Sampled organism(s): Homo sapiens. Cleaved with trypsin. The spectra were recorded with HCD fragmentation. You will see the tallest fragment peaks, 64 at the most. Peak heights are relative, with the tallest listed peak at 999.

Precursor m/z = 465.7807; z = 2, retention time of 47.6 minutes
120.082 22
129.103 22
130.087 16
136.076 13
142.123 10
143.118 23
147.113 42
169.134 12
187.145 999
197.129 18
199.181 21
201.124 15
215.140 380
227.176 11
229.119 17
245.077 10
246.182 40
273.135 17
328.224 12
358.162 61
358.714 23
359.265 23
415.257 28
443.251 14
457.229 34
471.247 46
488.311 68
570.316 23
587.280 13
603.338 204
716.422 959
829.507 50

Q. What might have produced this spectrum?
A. TLIN(+0.98)ELVK
ID confidence: 99%
Also possible: n/a

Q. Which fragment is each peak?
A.
mz,ion
129.103,y1-H2O
130.087,y1-NH3
147.113,y1
187.145,a2
197.129,b2-H2O
199.181,int. LI-CO
201.124,int. IN(+0.98)-CO
215.140,b2
227.176,int. LI
229.119,int. IN(+0.98)
245.077,int. N(+0.98)E
246.182,y2
328.224,b3
358.162,int. IN(+0.98)E
358.714,y6^2+
359.265,y3
415.257,y7^2+
443.251,b4
457.229,int. N(+0.98)ELV
471.247,int. LIN(+0.98)E
488.311,y4
603.338,y5
716.422,y6
829.507,y7

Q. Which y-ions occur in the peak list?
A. y1, y2, y3, y4, y5, y6 and y7.

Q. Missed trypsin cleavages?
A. No, none.